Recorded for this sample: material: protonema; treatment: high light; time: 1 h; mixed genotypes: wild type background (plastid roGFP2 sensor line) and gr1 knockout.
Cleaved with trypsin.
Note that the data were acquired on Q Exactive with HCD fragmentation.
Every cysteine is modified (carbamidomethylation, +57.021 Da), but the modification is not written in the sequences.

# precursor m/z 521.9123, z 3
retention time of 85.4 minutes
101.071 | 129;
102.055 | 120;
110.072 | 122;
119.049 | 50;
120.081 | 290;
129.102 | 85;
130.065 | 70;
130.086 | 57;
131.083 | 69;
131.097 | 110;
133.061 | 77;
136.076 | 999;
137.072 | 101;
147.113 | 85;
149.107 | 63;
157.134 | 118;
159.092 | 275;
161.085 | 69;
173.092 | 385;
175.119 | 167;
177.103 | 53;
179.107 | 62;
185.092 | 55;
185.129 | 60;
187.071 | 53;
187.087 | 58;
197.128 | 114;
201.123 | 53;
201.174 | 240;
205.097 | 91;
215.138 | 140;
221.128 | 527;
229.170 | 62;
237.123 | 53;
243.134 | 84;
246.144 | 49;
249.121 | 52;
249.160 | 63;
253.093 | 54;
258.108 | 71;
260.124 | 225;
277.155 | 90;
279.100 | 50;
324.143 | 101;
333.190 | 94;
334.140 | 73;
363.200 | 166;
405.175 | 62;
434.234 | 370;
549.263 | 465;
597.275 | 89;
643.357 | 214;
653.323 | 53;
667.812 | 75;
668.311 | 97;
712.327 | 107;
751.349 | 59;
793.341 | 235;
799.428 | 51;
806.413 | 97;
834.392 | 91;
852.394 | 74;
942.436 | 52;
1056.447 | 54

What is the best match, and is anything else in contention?
LAWHDAGTYDASTR (confidence 0.99)

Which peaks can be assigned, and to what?
* 136.08 = Y immonium
* 549.26 = y5
* 434.23 = y4
* 159.09 = W immonium
* 260.12 = int. AST
* 175.12 = y1
* 363.20 = y3
* 110.07 = H immonium
* 157.13 = a2
* 712.33 = y6
* 834.39 = b8-H2O
* 852.39 = b8
* 185.13 = b2
* 751.35 = b7
* 1056.45 = y10

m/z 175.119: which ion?
The m/z 175.119 peak is y1, meaning the last residue (R), charge 1+.

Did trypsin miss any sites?
Missed cleavages: none.

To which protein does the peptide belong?
L-ascorbate peroxidase (LOC112273052, A0A2K1L9S9), residues 37 to 50.

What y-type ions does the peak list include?
y1, y3, y4, y5, y6 and y10.